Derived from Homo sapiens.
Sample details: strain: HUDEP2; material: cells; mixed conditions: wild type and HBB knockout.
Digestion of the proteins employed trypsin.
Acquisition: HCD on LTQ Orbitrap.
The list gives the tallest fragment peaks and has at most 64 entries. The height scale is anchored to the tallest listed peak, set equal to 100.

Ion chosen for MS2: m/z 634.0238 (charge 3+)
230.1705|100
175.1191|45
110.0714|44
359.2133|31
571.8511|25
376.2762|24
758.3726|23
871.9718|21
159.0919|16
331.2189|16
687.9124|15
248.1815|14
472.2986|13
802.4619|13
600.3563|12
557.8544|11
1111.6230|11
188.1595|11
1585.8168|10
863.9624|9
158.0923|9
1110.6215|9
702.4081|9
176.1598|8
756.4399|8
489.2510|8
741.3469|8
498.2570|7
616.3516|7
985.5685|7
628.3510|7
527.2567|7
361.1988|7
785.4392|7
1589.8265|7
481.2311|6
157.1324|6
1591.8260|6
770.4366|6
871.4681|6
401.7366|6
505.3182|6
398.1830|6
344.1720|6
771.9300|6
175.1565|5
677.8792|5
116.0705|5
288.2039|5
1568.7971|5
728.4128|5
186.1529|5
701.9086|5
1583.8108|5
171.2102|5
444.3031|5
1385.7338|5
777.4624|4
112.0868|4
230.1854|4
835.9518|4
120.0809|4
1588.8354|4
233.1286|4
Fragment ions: y(1) +R = 175.1191; y(2) +W = 361.1988; y(3) +H = 498.2570; y(5) +PY = 758.3726; b(1) +[TMT6plex]-E = 359.2133; b(2) +L = 472.2986; b(3) +Q = 600.3563; b(4) +Q = 728.4128; b(5) +G = 785.4392; b(6)++ +K[TMT6plex] = 571.8511; b(8)++ +PY = 701.9086; b(9)++ +H = 770.4366; y(1)-NH3 = 158.0923; y(2)-NH3 = 344.1720; y(3)-NH3 = 481.2311; y(5)-NH3 = 741.3469; a(1) = 331.2189; a(2) = 444.3031; prec-NH3+++ = 628.3510; internal-PYH = 398.1830; immonium H = 110.0714; immonium R-NH3 = 112.0868; immonium W = 159.0919; tag ion = 230.1705
Peptide: [TMT6plex]-ELQQGK[TMT6plex]PYHWR
Probability correct: 0.99
Modified residues: a TMT 6/10/11-plex tag on the N-terminus and a TMT 6/10/11-plex tag on K6 | Intensity explained: 57% | Bonds covered: 9 of 10 | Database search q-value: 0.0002 | From protein: E3 ubiquitin-protein ligase HECTD1 (HECTD1, Q9ULT8) | Observed mass: 1899.050 Da